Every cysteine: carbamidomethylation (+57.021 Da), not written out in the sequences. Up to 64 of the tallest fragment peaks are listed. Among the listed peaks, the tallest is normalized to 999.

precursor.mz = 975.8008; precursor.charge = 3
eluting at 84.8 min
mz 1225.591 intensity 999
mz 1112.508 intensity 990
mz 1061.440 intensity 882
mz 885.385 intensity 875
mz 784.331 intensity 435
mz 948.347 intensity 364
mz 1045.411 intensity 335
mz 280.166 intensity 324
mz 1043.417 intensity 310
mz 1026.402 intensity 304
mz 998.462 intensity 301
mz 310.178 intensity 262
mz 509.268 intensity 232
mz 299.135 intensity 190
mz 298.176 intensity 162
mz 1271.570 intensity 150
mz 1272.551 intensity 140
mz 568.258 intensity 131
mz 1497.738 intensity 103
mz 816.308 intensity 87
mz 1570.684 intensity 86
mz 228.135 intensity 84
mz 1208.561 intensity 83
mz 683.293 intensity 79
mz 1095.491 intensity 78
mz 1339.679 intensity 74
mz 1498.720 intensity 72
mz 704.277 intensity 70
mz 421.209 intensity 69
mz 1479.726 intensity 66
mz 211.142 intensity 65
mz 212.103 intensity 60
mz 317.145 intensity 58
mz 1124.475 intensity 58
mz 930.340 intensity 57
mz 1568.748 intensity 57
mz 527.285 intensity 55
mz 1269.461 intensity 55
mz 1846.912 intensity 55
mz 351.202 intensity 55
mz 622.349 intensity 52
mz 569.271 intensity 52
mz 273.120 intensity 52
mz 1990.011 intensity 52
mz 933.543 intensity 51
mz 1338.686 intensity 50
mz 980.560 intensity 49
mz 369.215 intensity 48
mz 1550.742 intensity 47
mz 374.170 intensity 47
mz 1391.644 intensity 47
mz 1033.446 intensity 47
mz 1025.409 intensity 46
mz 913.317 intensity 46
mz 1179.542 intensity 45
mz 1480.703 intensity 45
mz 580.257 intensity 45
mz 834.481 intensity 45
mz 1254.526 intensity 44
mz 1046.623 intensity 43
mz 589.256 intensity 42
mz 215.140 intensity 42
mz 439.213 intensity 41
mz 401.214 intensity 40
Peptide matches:
- TGNTTNDEDLPISAGTILNITTDEQ(deam)YK | near certain, 99%
Elemental formula: C123H197N31O51; Calculated mass: 2924.3775 Da; Mass error: +1.1 ppm; Backbone bonds with an ion: 17 of 26; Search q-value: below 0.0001; Protein match: Pyruvate kinase (SMACR_04927, A0A8S8ZME6)
What each peak is: 211.142 int. LP; 215.140 int. TI; 228.135 int. LN; 273.120 b3+; 280.166 int. PIS-H2O; 298.176 int. PIS; 299.135 int. NTT-H2O; 310.178 y2+; 317.145 int. NTT; 369.215 int. PISA; 374.170 b4+; 421.209 y3-H2O+; 439.213 y3+; 568.258 y4+; 589.256 b6+; 683.293 y5+; 704.277 b7+; 784.331 y6+; 816.308 b8-NH3+; 885.385 y7+; 930.340 b9-H2O+; 948.347 b9+; 998.462 y8+; 1033.446 a10+; 1043.417 b10-H2O+; 1061.440 b10+; 1095.491 y9-NH3+; 1112.508 y9+; 1208.561 y10-NH3+; 1225.591 y10+; 1254.526 b12-NH3+; 1271.570 b12+; 1338.686 y11+; 1339.679 y11+ M+1; 1479.726 y13-NH3+; 1550.742 y14-NH3+; 1570.684 b16-NH3+; 1846.912 y17-H2O+

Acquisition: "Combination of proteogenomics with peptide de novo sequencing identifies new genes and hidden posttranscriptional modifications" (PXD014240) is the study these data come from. Sample species: Sordaria macrospora. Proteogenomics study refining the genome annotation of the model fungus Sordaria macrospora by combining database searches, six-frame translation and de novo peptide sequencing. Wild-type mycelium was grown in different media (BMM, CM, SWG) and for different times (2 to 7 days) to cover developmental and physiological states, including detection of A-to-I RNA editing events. The enzyme used for digestion was trypsin.